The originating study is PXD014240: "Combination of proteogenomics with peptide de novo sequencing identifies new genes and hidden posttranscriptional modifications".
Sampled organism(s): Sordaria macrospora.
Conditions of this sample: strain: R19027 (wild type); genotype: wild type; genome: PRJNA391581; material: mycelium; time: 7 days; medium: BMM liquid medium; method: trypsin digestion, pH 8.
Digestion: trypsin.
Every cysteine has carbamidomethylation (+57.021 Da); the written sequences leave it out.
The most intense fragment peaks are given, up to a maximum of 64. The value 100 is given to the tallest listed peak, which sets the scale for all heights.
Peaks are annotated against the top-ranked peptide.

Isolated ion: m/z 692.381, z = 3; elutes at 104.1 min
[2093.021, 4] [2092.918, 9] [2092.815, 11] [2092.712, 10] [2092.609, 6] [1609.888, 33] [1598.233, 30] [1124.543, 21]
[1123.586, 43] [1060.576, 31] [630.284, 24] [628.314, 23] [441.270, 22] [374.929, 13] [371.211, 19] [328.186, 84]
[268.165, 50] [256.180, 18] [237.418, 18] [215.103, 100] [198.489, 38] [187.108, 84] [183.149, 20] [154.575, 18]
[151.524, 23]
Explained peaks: 187.108 is a(2), 215.103 is b(2), 268.165 is int. IPG, 328.186 is b(3), 441.270 is b(4), 1123.586 is y(9)
Peptide: DVLIIPGLMPIQSYQM[+15.9949]IK (prob. 60%); else anything else (prob. 40%)